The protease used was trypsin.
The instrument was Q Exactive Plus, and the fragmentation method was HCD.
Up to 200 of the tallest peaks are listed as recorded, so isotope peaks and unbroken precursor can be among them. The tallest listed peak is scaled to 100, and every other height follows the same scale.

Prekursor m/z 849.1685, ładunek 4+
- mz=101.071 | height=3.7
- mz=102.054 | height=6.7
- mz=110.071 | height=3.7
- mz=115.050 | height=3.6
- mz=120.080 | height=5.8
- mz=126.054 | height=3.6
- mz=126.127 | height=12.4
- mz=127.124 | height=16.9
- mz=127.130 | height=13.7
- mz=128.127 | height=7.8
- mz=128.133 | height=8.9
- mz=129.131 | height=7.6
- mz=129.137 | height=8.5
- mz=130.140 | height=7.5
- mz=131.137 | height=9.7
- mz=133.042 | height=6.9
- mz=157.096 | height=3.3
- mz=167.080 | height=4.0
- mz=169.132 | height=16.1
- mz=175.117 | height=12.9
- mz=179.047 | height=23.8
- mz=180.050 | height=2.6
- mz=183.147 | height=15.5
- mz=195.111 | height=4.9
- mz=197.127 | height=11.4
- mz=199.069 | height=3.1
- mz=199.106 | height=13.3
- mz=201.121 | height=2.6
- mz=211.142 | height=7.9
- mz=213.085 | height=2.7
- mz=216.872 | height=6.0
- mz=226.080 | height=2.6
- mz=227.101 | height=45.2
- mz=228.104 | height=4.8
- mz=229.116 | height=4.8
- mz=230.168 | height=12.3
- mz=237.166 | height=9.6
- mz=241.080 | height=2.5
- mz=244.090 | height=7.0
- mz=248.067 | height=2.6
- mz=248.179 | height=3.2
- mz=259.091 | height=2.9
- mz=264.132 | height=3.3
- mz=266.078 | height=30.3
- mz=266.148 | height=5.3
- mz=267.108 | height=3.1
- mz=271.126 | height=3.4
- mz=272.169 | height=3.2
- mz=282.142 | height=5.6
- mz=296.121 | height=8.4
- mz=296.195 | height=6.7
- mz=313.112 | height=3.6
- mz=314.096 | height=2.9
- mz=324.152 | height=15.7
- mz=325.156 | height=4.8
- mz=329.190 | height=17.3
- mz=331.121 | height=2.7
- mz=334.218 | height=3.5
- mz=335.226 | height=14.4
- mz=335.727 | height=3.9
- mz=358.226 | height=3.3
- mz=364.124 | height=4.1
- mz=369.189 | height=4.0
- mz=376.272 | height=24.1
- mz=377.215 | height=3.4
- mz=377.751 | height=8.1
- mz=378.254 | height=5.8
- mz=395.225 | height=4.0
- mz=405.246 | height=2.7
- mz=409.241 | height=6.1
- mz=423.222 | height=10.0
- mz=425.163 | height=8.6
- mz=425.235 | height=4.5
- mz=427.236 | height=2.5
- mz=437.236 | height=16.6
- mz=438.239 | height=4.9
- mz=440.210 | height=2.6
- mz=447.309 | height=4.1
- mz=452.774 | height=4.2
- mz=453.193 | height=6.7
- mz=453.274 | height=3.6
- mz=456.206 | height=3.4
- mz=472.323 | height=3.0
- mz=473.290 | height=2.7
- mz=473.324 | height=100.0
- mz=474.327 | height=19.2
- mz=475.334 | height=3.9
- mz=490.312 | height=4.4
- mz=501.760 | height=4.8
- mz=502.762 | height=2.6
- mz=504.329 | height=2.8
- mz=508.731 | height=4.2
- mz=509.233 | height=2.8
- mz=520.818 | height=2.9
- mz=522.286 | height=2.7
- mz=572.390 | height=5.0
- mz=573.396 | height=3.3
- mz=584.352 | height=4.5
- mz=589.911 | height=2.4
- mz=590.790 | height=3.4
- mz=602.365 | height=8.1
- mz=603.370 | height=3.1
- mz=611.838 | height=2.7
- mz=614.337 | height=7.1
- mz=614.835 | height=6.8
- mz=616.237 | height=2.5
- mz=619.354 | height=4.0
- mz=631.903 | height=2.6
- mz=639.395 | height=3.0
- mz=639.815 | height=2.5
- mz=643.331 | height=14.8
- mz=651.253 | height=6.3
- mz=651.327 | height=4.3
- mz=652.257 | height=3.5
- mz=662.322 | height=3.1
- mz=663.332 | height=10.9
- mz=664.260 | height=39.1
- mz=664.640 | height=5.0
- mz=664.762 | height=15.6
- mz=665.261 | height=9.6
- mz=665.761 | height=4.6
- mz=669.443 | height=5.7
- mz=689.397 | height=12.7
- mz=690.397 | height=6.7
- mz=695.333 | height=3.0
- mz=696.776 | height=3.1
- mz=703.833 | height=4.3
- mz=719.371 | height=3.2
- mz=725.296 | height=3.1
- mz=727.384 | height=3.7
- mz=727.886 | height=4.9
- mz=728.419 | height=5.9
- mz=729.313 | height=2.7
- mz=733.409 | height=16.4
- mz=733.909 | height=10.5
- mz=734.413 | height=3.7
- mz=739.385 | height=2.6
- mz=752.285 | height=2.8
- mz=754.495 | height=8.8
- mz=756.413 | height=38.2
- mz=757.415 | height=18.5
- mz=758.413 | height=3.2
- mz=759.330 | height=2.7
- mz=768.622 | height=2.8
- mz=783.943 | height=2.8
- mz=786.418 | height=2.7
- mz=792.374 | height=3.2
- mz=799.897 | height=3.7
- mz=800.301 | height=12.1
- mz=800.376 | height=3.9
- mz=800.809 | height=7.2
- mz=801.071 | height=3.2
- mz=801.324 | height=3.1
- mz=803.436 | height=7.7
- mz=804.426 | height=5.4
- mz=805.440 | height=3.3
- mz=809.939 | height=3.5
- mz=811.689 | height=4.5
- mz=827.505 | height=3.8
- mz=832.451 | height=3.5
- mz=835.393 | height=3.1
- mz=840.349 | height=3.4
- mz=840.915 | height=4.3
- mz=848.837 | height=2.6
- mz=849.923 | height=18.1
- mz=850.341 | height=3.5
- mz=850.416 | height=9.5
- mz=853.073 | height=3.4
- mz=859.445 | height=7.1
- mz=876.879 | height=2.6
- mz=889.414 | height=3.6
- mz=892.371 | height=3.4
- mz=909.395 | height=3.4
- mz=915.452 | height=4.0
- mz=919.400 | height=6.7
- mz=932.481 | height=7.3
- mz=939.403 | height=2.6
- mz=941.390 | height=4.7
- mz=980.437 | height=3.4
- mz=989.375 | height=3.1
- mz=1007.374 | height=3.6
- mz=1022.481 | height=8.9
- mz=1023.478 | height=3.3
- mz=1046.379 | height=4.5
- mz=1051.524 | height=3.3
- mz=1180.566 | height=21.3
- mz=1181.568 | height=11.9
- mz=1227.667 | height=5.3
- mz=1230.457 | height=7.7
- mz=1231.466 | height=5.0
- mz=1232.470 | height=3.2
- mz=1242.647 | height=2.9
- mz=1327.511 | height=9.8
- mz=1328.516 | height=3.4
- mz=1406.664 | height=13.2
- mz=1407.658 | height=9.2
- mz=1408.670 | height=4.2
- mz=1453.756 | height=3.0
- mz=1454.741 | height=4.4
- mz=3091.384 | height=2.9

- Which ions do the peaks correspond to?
  376.272 is y1+ +K[TMT6plex] | 473.324 is y2+ +P | 237.166 is y2++ | 602.365 is y3+ +E | 689.397 is y4+ +S | 803.436 is y5+ +N | 932.481 is y6+ +E | 1227.667 is y9+ +PVV | 614.337 is y9++ | 1453.756 is y11+ +PE | 727.384 is y11++ | 832.451 is y13++ +PI | 358.226 is b1+ +[TMT6plex]-Q | 643.331 is b4+ +NGN | 756.413 is b5+ +L | 584.352 is y3-H2O+ | 786.418 is y5-NH3+ | 915.452 is y6-NH3+ | 739.385 is b5-NH3+ | 1051.524 is b8-H3PO4+ | 1180.566 is b9-H3PO4+ | 1406.664 is b11-H3PO4+ | 728.419 is a5+ | 296.195 is internal PVV | 313.112 is internal ENS-H2O | 324.152 is internal PEP | 331.121 is internal ENS | 423.222 is internal PEPV | 425.235 is internal EPVV | 437.236 is internal PEPI | 453.193 is internal EPEP | 522.286 is internal PEPVV | 651.327 is internal PEPVVE | 663.332 is internal PEPEPI | 101.071 is immonium Q | 102.054 is immonium E | 230.168 is intact tag | 126.127 is reporter ion | 127.124 is reporter ion | 127.130 is reporter ion | 128.127 is reporter ion | 128.133 is reporter ion | 129.131 is reporter ion | 129.137 is reporter ion | 130.140 is reporter ion | 131.137 is reporter ion | 325.156 is internal PEP 13C | 438.239 is internal PEPI 13C | 474.327 is y2+ 13C | 475.334 is y2+ 13C2 | 603.370 is y3+ 13C | 614.835 is y9++ 13C | 690.397 is y4+ 13C | 727.886 is y11++ 13C | 757.415 is b5+ 13C | 758.413 is b5+ 13C2 | 1181.568 is b9-H3PO4+ 13C | 1407.658 is b11-H3PO4+ 13C | 1408.670 is b11-H3PO4+ 13C2

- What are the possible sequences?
  [TMT6plex]-QNGNLPES[Phospho]EPEPEPIPEPVVENSEPK[TMT6plex]
Confidence in the match: firm

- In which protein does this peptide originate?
  Ribosome-binding protein 1b (rrbp1b, Q1LXR3), residues 77 to 102.